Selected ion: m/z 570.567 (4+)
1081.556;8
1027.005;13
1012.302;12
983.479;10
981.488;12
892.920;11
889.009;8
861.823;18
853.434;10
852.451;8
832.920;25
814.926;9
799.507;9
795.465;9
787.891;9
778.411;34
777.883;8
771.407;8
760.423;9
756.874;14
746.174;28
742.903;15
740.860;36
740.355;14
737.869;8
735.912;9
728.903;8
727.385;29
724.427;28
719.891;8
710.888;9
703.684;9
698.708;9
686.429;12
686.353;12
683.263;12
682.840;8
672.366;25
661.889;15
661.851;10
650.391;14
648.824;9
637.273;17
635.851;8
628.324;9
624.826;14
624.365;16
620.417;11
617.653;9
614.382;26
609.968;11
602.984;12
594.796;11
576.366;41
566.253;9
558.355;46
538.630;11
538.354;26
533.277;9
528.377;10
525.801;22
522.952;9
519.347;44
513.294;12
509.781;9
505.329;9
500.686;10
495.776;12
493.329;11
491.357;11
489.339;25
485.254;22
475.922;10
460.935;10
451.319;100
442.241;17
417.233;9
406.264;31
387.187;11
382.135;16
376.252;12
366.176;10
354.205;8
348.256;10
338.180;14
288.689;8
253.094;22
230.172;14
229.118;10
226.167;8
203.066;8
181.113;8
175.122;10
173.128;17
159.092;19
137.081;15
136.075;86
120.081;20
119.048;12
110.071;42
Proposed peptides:
* (tmtpro)-ALSIDSVEDHLAWSK(tmtpro), 0.99
Mods: a TMTpro tag on the N-terminus and a TMTpro tag on K15
Chemical formula: C90[13C]14H165N21[15N]4O31
Theoretical neutral mass: 2278.2454 Da
Bonds covered: 8 of 14
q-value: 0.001
Protein match: Peroxiredoxin-6 (PRDX6, P30041)
Organism: Homo sapiens
Order not shown by the fragments: I4-H10
Peak labels: 110.071 (imm(H)), 159.092 (imm(W)), 226.167 (y1++), 348.256 (a1), 354.205 (y3-NH3++), 366.176 (int. DHL), 376.252 (b1), 382.135 (int. EDH), 451.319 (y1), 489.339 (b2), 538.354 (y2), 558.355 (b3-H2O), 576.366 (b3), 686.353 (b10++), 724.427 (y3), 742.903 (b11++), 760.423 (precursor+++), 778.411 (b12++), 795.465 (y4), 852.451 (y12++)

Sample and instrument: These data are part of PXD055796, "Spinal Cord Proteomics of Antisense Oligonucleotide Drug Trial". The sample analysed here came from Homo sapiens. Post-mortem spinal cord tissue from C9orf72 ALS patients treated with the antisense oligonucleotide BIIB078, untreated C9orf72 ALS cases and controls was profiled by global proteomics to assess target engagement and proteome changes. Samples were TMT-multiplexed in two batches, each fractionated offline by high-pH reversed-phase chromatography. Conditions of this sample: run type: fraction series; material: spinal cord tissue; extract: high-pH reversed-phase peptide fraction; fraction: 86. Peptides were generated by digestion with trypsin. Acquisition: HCD on Orbitrap Astral.